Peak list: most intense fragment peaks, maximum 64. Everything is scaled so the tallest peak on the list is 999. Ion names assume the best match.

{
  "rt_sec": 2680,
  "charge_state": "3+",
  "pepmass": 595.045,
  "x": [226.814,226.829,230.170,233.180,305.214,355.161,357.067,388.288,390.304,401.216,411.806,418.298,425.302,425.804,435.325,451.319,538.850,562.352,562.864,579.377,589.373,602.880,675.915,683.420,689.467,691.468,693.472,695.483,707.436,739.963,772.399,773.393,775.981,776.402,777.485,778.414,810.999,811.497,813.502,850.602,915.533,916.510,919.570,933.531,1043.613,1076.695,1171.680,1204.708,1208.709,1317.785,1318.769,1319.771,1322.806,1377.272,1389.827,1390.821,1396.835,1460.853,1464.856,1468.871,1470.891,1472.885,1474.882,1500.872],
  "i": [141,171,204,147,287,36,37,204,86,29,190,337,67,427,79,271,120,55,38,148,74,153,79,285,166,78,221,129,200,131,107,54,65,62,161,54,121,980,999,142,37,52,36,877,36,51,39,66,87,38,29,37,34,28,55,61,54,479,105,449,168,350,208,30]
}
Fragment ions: 451.319 y1, 579.377 y2, 707.436 y3, 933.531 y5, 683.420 y6^2+, 418.298 b1, 850.602 b2, 425.804 b2^2+, 1076.695 b4, 538.850 b4^2+, 602.880 b5^2+, 562.352 y2-NH3, 916.510 y5-NH3, 390.304 a1, 589.373 p-NH3^3+, 355.161 int PEQ, 305.214 cleaved tag
Assignment: (+304.21)-LK(+304.21)PEQQK(+304.21)
Assignment confidence: almost certain
Mods: a TMTpro tag on the N-terminus, a TMTpro tag on K2 and a TMTpro tag on K7
Molecular formula: C62[13C]21H142N14[15N]6O21
Matched intensity: 34%
Bonds covered: 5 of 6
Neutral mass: 1782.113 Da

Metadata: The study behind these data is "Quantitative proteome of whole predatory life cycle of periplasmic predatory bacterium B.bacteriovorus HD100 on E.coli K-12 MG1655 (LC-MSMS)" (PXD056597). Sample source (organism): Bdellovibrio bacteriovorus HD100. Sample details: strain: HD100 and K-12 MG1655; material: cell pellet; genotype: wild type; medium: Ca/HEPES buffer. Peptides were generated by digestion with trypsin. Spectrometer: Orbitrap Fusion Lumos.